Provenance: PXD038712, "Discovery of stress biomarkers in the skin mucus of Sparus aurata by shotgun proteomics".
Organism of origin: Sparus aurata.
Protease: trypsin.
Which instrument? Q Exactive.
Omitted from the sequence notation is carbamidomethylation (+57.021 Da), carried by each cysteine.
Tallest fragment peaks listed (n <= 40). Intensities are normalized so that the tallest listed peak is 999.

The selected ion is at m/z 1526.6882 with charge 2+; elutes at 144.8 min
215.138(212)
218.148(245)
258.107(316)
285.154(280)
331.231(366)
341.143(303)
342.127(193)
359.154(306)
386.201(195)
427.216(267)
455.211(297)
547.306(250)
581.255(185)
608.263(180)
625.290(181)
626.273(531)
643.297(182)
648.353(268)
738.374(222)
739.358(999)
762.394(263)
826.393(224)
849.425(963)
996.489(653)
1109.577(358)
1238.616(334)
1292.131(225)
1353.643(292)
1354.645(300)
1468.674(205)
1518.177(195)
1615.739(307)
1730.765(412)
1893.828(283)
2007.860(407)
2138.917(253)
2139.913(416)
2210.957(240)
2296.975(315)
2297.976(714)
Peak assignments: y2 = 218.15, y3 = 331.23, y5 = 547.31, y6 = 648.35, y7 = 762.39, y8 = 849.43, y9 = 996.49, y10 = 1109.58, y11 = 1238.62, y12 = 1353.64, y13 = 1468.67, y14 = 1615.74, y15 = 1730.77, y16 = 1893.83, y17 = 2007.86, y18 = 2138.92, y20 = 2296.98, b2 = 258.11, b3 = 359.15, b6 = 643.30, b3-H2O = 341.14, b3-NH3 = 342.13, b4-NH3 = 455.21, b6-H2O = 625.29, b6-NH3 = 626.27, b7-H2O = 738.37, b7-NH3 = 739.36, b8-NH3 = 826.39, parent-NH3²⁺ = 1518.18, int. TL = 215.14, int. LGN = 285.15, int. TLGN = 386.20, y12 isotope = 1354.65, y18 isotope = 2139.91, y20 isotope = 2297.98
Proposed peptides:
#1 QETLGNISAMNYDFDDELFSNTSELAK - 99%
PTMs: none
Formula: C131H198N32O50S
Calculated mass: 3051.3655 Da
Precursor mass error: -1.2 ppm
Matched intensity: 92%
Protein: non-specific serine/threonine protein kinase (DAPK2, A0A671UI10)
Residues: 232-258
Organism: Sparus aurata
Observed mass: 3051.362 Da
Order taken from the database: Q1-E2, L4-N6, S8-A9, S23-E24, A26-K27